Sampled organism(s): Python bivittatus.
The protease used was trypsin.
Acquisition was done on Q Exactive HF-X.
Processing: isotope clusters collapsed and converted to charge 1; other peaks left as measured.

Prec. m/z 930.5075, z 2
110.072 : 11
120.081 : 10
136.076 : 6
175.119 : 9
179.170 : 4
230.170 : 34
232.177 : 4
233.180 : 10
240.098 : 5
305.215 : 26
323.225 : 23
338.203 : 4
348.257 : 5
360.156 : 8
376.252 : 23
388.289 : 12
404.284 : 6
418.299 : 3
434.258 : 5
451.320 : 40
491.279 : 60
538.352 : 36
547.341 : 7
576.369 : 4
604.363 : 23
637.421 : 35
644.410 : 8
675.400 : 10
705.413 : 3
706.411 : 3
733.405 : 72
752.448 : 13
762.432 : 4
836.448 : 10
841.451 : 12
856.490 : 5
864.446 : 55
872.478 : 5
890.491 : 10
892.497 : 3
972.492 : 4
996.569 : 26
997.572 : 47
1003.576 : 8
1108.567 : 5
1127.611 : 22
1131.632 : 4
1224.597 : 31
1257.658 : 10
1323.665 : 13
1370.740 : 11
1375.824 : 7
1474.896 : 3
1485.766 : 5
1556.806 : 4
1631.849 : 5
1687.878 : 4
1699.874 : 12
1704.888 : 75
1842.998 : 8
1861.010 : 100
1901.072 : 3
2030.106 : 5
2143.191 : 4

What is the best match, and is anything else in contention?
[TMTpro]-ADIEMPFDVSK[TMTpro]
Confidence: 99%

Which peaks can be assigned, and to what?
733.41  b4
491.28  b2
864.45  b5
451.32  y1
538.35  y2
637.42  y3
305.22  intact tag
996.57  y6
604.36  b3
376.25  b1
1127.61  y7
752.45  y4
120.08  imm F
836.45  a5
360.16  int PFD
1108.57  b7
348.26  a1
576.37  a3
705.41  a4

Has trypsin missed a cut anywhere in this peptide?
It has none.

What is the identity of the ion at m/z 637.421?
m/z 637.421: y3, the last 3 residues (VSK), charge 1+.